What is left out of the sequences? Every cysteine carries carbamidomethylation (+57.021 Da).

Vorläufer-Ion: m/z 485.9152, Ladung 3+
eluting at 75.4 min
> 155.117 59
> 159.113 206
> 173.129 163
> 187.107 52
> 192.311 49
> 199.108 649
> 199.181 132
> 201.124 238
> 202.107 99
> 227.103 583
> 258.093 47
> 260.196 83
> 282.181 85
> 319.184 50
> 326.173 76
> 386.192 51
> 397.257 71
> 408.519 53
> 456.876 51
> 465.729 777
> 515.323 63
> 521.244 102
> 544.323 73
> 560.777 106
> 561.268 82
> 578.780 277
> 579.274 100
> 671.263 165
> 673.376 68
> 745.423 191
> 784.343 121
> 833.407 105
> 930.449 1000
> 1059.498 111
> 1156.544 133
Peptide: LSVPEPCEFHLK (very high, 99%)
Elemental formula: C66H102N16O19S | Precursor error: +0.7 ppm | Intensity explained: 83% | Bonds covered: 8 of 11 | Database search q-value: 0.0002 | Protein match: Vitellogenin domain-containing protein (RvY_01091-1, A0A1D1UL60) | Position in protein: 86-97 | Neutral mass: 1454.724 Da | Stretches of unproven order: L1-S2, P4-E5, L11-K12
Annotation:
930.449  y7
465.729  y7++
199.108  int(PE-CO)
227.103  int(PE)
578.780  y9++
201.124  b2
159.113  int(SV-CO)
671.263  int(PCEFH)
173.129  a2
1156.544  y9
784.343  int(PCEFHL)
1059.498  b9
833.407  y6
521.244  y8-H2O++
282.181  b3-H2O
260.196  y2
326.173  int(VPE)
544.323  y4
397.257  y3
673.376  y5
187.107  int(SV)
258.093  int(PC)

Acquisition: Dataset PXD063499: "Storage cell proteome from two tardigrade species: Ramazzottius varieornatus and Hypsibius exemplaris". Species listed for the study: Ramazzottius varieornatus and Hypsibius exemplaris. Protease used: trypsin. For these measurements the instrument was Orbitrap Exploris 480 and fragmentation was done by HCD.